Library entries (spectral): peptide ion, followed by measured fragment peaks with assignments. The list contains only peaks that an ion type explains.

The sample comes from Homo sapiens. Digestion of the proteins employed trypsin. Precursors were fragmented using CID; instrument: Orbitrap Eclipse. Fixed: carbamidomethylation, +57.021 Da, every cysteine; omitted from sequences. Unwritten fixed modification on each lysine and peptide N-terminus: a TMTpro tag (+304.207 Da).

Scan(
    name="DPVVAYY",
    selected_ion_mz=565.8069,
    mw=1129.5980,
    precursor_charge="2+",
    data=[
    (345.136, 269, "y2"),
    (416.196, 125, "y3"),
    (616.364, 108, "b3"),
    (715.427, 236, "b4"),
    (786.472, 1000, "b5")
]
)
Certainty: near certain, 98%

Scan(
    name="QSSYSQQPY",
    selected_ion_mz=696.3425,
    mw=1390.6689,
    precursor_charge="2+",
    data=[
    (279.144, 312, "y2"),
    (407.194, 45, "y3"),
    (622.294, 50, "y5"),
    (770.420, 76, "b4"),
    (785.330, 15, "y6"),
    (857.415, 35, "b5"),
    (985.497, 134, "b6"),
    (1095.584, 13, "b7-H2O"),
    (1113.562, 1000, "b7")
]
)
Certainty: near certain, 98%